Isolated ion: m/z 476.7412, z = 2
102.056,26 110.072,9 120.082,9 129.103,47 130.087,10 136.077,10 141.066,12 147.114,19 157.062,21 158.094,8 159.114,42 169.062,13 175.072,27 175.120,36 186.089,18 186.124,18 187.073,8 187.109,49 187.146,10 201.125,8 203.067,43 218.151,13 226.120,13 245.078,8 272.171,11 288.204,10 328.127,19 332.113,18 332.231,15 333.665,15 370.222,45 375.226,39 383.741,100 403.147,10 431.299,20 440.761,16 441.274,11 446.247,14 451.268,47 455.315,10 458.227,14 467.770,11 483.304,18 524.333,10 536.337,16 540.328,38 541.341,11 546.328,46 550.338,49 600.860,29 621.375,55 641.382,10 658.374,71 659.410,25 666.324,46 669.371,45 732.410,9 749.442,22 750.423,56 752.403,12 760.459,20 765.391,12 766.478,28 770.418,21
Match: SDEAVYLR
Posterior probability: 0.99
Matched intensity: 26%; Bonds covered: 6 of 7; Neutral mass: 951.468 Da
Fragment matches: 175.120 (y1) | 288.204 (y2) | 451.268 (y3) | 550.338 (y4) | 621.375 (y5) | 750.423 (y6) | 203.067 (b2) | 332.113 (b3) | 403.147 (b4) | 158.094 (y1-NH3) | 732.410 (y6-H2O) | 175.072 (a2) | 102.056 (E immonium) | 136.077 (Y immonium)
Apparently also in the isolation window: RVNLGETLDVGKK, 3+, precursor 476.95. Ions: 147.114 (y1) | 332.231 (y3) | 370.222 (b3) | 431.299 (y4) | 483.304 (b4) | 540.328 (b5) | 546.328 (y5) | 659.410 (y6) | 669.371 (b6) | 760.459 (y7) | 770.418 (b7)

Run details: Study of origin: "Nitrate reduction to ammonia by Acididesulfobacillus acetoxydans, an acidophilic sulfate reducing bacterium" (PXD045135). Taxon: Acididesulfobacillus acetoxydans. The sample: strain: DSM 29876; material: cells; medium: anoxic basal medium with glycerol and yeast extract; time: mid-exponential phase; treatment: sulfate as electron acceptor (20 mM sulfate). Peptides were generated by digestion with trypsin. Recorded with HCD fragmentation (instrument: Orbitrap Exploris 480).